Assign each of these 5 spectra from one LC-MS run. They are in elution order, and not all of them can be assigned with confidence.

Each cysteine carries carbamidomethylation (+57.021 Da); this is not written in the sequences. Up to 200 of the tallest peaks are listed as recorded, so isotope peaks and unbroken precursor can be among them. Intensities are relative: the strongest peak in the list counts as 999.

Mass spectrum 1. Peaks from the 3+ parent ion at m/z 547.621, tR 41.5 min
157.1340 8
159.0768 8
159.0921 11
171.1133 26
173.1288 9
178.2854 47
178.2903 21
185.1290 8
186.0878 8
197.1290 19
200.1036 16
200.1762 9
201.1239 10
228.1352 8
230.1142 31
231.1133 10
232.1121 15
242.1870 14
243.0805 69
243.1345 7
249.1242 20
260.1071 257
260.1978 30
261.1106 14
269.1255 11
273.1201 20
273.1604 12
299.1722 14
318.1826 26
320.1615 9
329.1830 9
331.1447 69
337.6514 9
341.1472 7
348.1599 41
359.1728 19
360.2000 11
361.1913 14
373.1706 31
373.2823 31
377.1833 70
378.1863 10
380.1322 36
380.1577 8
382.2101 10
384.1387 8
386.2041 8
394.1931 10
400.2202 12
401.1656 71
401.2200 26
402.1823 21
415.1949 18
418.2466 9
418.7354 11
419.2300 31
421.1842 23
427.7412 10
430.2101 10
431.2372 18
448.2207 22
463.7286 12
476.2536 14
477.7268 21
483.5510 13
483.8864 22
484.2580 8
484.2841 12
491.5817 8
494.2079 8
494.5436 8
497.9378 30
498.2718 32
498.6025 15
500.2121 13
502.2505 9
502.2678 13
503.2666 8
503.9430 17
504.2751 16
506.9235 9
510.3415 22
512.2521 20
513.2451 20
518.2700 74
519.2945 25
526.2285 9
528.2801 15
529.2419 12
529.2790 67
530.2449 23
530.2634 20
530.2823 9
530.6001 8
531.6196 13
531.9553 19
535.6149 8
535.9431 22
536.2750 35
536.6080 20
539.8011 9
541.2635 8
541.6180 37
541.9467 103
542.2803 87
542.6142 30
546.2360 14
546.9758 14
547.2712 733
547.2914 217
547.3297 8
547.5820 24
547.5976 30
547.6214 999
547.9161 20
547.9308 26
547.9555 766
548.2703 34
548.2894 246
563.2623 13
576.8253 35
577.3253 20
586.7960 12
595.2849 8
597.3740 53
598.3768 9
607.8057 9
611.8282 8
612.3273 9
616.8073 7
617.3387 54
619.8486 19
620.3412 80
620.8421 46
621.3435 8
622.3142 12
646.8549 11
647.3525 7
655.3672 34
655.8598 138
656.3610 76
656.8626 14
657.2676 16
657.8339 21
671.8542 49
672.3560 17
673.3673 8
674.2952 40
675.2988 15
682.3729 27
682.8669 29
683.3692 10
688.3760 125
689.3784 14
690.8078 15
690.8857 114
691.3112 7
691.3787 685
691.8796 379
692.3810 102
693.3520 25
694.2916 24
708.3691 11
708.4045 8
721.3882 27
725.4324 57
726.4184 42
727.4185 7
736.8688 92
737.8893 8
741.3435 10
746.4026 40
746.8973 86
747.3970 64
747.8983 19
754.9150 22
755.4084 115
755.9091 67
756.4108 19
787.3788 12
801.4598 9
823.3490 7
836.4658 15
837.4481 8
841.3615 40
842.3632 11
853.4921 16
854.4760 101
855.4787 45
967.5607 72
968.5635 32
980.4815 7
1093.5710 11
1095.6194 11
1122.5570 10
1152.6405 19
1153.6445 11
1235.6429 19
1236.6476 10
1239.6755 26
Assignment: MQAASGQLQ[Deamidated]QSHLLK (55%); or MQAASGQLQQ[Deamidated]SHLLK (45%)
The site of the modification is ambiguous.
Fragment assignments (top candidate): y2 = 260.1978; y3 = 373.2823; y4 = 510.3415; y5 = 597.3740; y6 = 725.4324; y7 = 854.4760; y7 2+ = 427.7412; y8 = 967.5607; y8 2+ = 484.2841; y9 = 1095.6194; y10 = 1152.6405; y10 2+ = 576.8253; y11 = 1239.6755; y11 2+ = 620.3412; y12 2+ = 655.8598; y13 2+ = 691.3787; y14 2+ = 755.4084; y14 3+ = 503.9430; b2 = 260.1071; b3 = 331.1447; b4 = 402.1823; b7 = 674.2952; b8 = 787.3788; y2-H2O = 242.1870; y6-NH3 = 708.4045; y7-H2O = 836.4658; y7-NH3 = 837.4481; y7-H2O 2+ = 418.7354; y7-NH3 2+ = 419.2300; y9-NH3 2+ = 539.8011; y11-NH3 2+ = 611.8282; y12-H2O 2+ = 646.8549; y13-H2O 2+ = 682.3729; y13-NH3 2+ = 682.8669; y14-H2O 2+ = 746.4026; y14-NH3 2+ = 746.8973; b2-NH3 = 243.0805; b7-NH3 = 657.2676; a2 = 232.1121; p-H2O 3+ = 541.6180; p-NH3 3+ = 541.9467; p 3+ = 547.6214; AS internal = 159.0768; GQ internal = 186.0878; QA internal = 200.1036; AAS internal = 230.1142; LQ[Deamidated] internal = 243.1345; SGQ internal = 273.1201; GQL internal = 299.1722; SGQL internal = 386.2041; b2 iso1 = 261.1106; y14 3+ iso1 = 504.2751; p-NH3 3+ iso1 = 542.2803; p-NH3 3+ iso2 = 542.6142; p 3+ iso1 = 547.9555; p 3+ iso2 = 548.2894; y10 2+ iso1 = 577.3253; y5 iso1 = 598.3768; y11-NH3 2+ iso1 = 612.3273; y11 2+ iso1 = 620.8421; y11 2+ iso2 = 621.3435; y12-H2O 2+ iso1 = 647.3525; y12 2+ iso1 = 656.3610; y12 2+ iso2 = 656.8626; b7 iso1 = 675.2988; y13-NH3 2+ iso1 = 683.3692; y13 2+ iso1 = 691.8796; y13 2+ iso2 = 692.3810; y14-NH3 2+ iso1 = 747.3970; y14-NH3 2+ iso2 = 747.8983; y14 2+ iso1 = 755.9091; y14 2+ iso2 = 756.4108; y7 iso1 = 855.4787; y8 iso1 = 968.5635; y10 iso1 = 1153.6445

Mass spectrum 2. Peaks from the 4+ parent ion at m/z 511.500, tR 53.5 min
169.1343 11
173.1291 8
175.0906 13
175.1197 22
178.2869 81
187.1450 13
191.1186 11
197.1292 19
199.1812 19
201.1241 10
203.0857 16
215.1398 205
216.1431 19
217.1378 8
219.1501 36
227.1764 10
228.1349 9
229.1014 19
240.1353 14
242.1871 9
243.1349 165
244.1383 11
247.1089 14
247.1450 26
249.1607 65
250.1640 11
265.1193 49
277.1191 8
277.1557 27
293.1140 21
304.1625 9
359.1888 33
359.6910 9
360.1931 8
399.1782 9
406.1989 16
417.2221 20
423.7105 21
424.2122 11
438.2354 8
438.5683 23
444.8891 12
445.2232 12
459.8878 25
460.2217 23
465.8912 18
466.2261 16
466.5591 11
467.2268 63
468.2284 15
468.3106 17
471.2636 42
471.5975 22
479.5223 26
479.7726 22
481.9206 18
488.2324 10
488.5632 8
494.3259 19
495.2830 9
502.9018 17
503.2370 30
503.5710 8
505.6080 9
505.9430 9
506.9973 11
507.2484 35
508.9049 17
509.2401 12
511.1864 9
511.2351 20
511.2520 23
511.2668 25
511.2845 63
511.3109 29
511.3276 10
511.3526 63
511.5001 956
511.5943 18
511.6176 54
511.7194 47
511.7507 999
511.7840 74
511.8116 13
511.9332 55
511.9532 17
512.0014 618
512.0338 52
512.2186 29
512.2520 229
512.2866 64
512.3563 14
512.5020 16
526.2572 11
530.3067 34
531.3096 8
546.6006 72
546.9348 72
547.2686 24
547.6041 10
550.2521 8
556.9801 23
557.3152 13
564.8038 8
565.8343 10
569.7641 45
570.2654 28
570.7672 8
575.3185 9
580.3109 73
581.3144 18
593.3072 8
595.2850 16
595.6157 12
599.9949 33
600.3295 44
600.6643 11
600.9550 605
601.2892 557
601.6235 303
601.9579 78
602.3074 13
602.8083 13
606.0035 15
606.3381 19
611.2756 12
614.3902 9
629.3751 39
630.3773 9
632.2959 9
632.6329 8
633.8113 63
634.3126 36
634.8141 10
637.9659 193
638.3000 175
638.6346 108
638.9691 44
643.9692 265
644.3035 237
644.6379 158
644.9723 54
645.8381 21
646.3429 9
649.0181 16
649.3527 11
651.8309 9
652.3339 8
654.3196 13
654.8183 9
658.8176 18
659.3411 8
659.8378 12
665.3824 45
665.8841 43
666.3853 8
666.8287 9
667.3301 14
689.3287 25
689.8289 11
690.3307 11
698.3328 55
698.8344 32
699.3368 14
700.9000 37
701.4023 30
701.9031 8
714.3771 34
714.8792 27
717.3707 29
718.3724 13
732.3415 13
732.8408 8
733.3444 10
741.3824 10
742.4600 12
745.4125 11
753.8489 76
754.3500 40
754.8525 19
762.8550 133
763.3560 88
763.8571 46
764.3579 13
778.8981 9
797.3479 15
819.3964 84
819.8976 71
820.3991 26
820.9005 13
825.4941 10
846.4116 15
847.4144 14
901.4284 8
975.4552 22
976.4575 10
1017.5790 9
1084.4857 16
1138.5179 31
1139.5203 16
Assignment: LEYLEEKYEEHLYER (99%)
Fragment assignments: y1 = 175.1197; y2 = 304.1625; y3 = 467.2268; y4 = 580.3109; y5 = 717.3707; y5 2+ = 359.1888; y6 = 846.4116; y6 2+ = 423.7105; y7 = 975.4552; y7 2+ = 488.2324; y8 = 1138.5179; y8 2+ = 569.7641; y9 2+ = 633.8113; y10 2+ = 698.3328; y10 3+ = 465.8912; y11 2+ = 762.8550; y11 3+ = 508.9049; y12 2+ = 819.3964; y12 3+ = 546.6006; y13 3+ = 600.9550; y14 3+ = 643.9692; b2 = 243.1349; b3 = 406.1989; b11 2+ = 732.3415; b12 3+ = 526.2572; y10-H2O 2+ = 689.3287; y11-H2O 2+ = 753.8489; a2 = 215.1398; p-H2O 4+ = 506.9973; p-NH3 4+ = 507.2484; p 4+ = 511.5001; YL-CO internal = 249.1607; EY-CO internal = 265.1193; YL internal = 277.1557; EY internal = 293.1140; EEHL internal = 509.2401; EEKY internal = 550.2521; a2 iso1 = 216.1431; b2 iso1 = 244.1383; YL-CO internal iso1 = 250.1640; y5 2+ iso1 = 359.6910; y6 2+ iso1 = 424.2122; y10 3+ iso1 = 466.2261; y10 3+ iso2 = 466.5591; y3 iso1 = 468.2284; y12 3+ iso1 = 546.9348; y12 3+ iso2 = 547.2686; y12 3+ iso3 = 547.6041; y8 2+ iso1 = 570.2654; y8 2+ iso2 = 570.7672; y4 iso1 = 581.3144; y13 3+ iso1 = 601.2892; y13 3+ iso2 = 601.6235; y13 3+ iso3 = 601.9579; y9 2+ iso1 = 634.3126; y9 2+ iso2 = 634.8141; y14 3+ iso1 = 644.3035; y14 3+ iso2 = 644.6379; y14 3+ iso3 = 644.9723; y10-H2O 2+ iso1 = 689.8289; y10-H2O 2+ iso2 = 690.3307; y10 2+ iso1 = 698.8344; y10 2+ iso2 = 699.3368; y5 iso1 = 718.3724; b11 2+ iso1 = 732.8408; b11 2+ iso2 = 733.3444; y11-H2O 2+ iso1 = 754.3500; y11-H2O 2+ iso2 = 754.8525; y11 2+ iso1 = 763.3560; y11 2+ iso2 = 763.8571; y11 2+ iso3 = 764.3579; y12 2+ iso1 = 819.8976; y12 2+ iso2 = 820.3991; y12 2+ iso3 = 820.9005; y6 iso1 = 847.4144; y7 iso1 = 976.4575; y8 iso1 = 1139.5203

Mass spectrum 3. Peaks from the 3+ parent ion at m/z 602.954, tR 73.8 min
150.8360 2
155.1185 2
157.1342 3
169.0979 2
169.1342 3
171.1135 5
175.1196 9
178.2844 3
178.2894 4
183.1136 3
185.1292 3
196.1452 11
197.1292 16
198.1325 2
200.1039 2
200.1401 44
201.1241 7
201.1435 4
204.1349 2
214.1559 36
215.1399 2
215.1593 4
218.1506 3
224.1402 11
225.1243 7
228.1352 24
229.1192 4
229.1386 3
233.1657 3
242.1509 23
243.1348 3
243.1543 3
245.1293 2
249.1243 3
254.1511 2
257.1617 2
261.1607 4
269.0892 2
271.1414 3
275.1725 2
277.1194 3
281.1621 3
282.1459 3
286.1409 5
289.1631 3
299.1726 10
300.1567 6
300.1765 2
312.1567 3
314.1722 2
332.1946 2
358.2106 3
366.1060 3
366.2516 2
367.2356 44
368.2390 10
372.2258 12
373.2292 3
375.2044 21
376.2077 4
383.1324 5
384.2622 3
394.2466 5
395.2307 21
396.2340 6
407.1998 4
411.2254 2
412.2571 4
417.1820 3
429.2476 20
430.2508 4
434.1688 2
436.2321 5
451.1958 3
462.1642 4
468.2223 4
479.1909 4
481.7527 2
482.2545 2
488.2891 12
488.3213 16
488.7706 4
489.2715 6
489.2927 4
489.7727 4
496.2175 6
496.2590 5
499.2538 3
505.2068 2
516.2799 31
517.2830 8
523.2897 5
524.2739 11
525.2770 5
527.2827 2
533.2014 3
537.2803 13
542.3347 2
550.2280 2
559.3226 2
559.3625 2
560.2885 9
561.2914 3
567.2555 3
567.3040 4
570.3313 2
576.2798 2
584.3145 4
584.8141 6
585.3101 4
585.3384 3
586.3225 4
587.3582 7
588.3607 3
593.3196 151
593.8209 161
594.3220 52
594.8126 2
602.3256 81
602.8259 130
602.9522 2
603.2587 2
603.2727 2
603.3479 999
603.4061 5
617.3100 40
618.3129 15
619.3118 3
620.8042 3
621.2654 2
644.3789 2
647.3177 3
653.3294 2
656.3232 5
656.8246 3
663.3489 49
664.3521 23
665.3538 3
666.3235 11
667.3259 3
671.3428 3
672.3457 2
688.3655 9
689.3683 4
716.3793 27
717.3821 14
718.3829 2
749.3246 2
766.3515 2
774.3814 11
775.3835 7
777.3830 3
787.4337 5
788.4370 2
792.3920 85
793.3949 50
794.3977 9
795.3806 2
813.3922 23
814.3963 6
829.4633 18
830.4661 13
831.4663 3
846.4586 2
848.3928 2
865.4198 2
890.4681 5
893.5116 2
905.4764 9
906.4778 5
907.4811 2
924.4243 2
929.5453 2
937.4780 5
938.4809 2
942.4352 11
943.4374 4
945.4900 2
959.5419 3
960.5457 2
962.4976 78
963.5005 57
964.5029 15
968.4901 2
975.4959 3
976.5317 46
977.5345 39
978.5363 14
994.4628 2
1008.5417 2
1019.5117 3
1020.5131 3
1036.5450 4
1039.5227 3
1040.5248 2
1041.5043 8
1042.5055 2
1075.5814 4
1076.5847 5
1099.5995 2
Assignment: N[Ammonia-loss]GNNLAAQVEFETFNR (15%); or NGNN[Ammonia-loss]LAAQVEFETFNR (15%); or NGN[Ammonia-loss]NLAAQVEFETFNR (15%)
The site of the modification is ambiguous.
Fragment assignments (top candidate): y1 = 175.1196; y2 = 289.1631; y3 = 436.2321; y4 = 537.2803; y5 = 666.3235; y6 = 813.3922; y6 2+ = 407.1998; y7 = 942.4352; y8 = 1041.5043; y10 2+ = 620.8042; y11 2+ = 656.3232; b3 = 269.0892; b4 = 383.1324; b5 = 496.2175; b6 = 567.2555; b8 = 766.3515; b9 = 865.4198; b10 = 994.4628; y6-H2O = 795.3806; y7-H2O = 924.4243; y9-H2O 2+ = 576.2798; y11-H2O 2+ = 647.3177; b4-NH3 = 366.1060; b5-NH3 = 479.1909; b6-NH3 = 550.2280; b7-NH3 = 621.2654; b8-NH3 = 749.3246; b9-NH3 = 848.3928; a5 = 468.2223; p 3+ = 602.9522; y11 2+ iso1 = 656.8246; y5 iso1 = 667.3259; y6 iso1 = 814.3963; y7 iso1 = 943.4374; y8 iso1 = 1042.5055

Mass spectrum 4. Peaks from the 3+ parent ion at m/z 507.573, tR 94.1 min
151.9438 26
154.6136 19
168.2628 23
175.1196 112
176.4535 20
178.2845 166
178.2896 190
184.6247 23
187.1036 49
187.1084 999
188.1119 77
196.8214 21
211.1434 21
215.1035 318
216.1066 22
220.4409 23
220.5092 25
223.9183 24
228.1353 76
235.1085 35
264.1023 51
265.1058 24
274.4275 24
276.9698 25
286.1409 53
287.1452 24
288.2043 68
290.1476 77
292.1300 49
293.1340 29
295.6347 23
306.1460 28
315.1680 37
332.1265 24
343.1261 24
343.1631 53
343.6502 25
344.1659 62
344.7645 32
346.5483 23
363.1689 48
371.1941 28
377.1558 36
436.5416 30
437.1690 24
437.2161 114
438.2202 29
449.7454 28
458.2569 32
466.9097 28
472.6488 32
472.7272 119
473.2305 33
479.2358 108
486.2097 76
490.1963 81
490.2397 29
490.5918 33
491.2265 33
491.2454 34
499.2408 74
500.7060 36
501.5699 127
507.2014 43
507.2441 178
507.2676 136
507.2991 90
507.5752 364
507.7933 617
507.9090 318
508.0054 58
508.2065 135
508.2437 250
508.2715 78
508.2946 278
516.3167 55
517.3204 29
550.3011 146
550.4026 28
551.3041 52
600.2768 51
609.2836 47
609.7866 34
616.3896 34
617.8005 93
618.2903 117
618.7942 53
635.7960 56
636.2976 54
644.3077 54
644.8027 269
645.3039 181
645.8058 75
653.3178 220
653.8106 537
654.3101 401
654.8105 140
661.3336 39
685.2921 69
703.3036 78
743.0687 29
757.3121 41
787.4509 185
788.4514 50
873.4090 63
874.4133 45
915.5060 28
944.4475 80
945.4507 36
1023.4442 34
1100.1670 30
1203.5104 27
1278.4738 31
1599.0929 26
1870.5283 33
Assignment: DVAGYAAGLELFDR, carrying an aluminium ion in place of three protons (+23.958 Da) at an undetermined site (90%)
Fragment assignments: y1 = 175.1196; y2 = 290.1476; y3 = 437.2161; y4 = 550.3011; y5 = 703.3036; y7 = 873.4090; y8 = 944.4475; y8 2+ = 472.7272; y11 2+ = 618.2903; y12 2+ = 653.8106; b2 = 215.1035; b3 = 286.1409; b4 = 343.1631; y5-H2O = 685.2921; y9-H2O 2+ = 499.2408; y11-H2O 2+ = 609.2836; y12-H2O 2+ = 644.8027; a2 = 187.1084; a4 = 315.1680; p-H2O 3+ = 501.5699; p 3+ = 507.5752; VAG internal = 228.1353; YA internal = 235.1085; AGY internal = 292.1300; YAA internal = 306.1460; AGYA internal = 363.1689; a2 iso1 = 188.1119; b2 iso1 = 216.1066; b3 iso1 = 287.1452; y3 iso1 = 438.2202; y8 2+ iso1 = 473.2305; p 3+ iso1 = 507.9090; p 3+ iso2 = 508.2437; y4 iso1 = 551.3041; y11-H2O 2+ iso1 = 609.7866; y11 2+ iso1 = 618.7942; y12-H2O 2+ iso1 = 645.3039; y12-H2O 2+ iso2 = 645.8058; y12 2+ iso1 = 654.3101; y12 2+ iso2 = 654.8105; y7 iso1 = 874.4133; y8 iso1 = 945.4507

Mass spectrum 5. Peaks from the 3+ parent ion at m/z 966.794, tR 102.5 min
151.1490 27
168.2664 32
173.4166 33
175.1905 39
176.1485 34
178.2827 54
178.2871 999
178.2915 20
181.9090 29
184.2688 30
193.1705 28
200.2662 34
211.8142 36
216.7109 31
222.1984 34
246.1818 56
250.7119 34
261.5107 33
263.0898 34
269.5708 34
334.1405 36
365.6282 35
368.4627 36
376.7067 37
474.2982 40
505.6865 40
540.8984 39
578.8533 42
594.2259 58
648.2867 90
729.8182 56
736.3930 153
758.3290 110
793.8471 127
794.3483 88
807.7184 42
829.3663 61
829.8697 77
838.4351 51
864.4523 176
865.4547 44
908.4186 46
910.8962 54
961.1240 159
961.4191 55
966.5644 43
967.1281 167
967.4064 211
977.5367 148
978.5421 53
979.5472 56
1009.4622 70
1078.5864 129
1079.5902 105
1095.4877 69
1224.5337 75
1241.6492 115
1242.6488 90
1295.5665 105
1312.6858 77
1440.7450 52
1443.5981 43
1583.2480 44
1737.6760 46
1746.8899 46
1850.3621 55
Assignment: FGEMEVW[Dioxidation]ALEAYGAAYTLQEM[Oxidation]LTVK (85%)
Fragment assignments: y2 = 246.1818; y6 = 736.3930; y7 = 864.4523; y8 = 977.5367; y9 = 1078.5864; y10 = 1241.6492; y11 = 1312.6858; y13 = 1440.7450; b3 = 334.1405; b5 = 594.2259; b9 = 1095.4877; b10 = 1224.5337; b11 = 1295.5665; p-NH3 3+ = 961.1240; y7 iso1 = 865.4547; y8 iso1 = 978.5421; y8 iso2 = 979.5472; y9 iso1 = 1079.5902; y10 iso1 = 1242.6488

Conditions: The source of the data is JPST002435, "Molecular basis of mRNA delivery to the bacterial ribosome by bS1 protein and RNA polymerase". Taxon: Escherichia coli. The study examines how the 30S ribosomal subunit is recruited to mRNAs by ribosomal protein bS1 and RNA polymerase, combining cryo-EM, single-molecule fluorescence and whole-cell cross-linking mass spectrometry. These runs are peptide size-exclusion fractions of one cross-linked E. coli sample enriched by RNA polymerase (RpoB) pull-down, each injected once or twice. Whole-cell cross-linking of E. coli, RpoB pull-down, digestion, peptide size-exclusion chromatography fractionation; LC-MS/MS on Orbitrap Fusion Lumos. The sample: fraction: peptide SEC fraction 11. Protease for the digest: trypsin. Spectra from Orbitrap Fusion Lumos, fragmentation method HCD.